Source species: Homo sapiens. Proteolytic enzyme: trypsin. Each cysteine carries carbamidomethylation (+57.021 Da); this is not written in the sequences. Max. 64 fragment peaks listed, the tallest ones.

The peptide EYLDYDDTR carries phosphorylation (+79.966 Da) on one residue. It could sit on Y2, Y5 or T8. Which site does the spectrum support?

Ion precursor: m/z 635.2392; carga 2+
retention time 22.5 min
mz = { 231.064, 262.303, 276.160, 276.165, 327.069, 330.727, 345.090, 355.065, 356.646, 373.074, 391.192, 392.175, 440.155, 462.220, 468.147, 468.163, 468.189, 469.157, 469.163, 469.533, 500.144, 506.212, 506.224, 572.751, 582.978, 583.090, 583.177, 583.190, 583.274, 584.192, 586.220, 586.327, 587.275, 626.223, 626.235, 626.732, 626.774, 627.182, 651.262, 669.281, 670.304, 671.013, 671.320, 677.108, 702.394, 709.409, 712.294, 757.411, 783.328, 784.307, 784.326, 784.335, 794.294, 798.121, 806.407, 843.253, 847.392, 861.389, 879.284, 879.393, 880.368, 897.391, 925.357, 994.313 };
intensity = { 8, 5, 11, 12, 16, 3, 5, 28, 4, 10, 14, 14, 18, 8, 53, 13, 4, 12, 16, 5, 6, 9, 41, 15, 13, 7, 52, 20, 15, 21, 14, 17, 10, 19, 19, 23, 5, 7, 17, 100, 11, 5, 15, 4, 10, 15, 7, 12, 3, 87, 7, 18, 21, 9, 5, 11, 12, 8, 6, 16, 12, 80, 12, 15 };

Modified at Y2: EY[Phospho]LDYDDTR. Evidence: y5 at 669.281, y6 at 784.307 and y7 at 897.391. Fits Y2. Does not fit Y5. Y2 accounts for y5 at 669.281, y6 at 784.307 and y7 at 897.391, which T8 cannot do.

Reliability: 0.99
Fragment annotation: y2 = 276.17, y3 = 391.19, y4 = 506.22, y5 = 669.28, y6 = 784.31, y7 = 897.39, b2 = 373.07, b6 = 879.28, b7 = 994.31, y7-17 = 880.37, b2-18 = 355.07, b3-18 = 468.15, b4-18 = 583.18, p-18^2 = 626.24, p-18^2+i = 626.73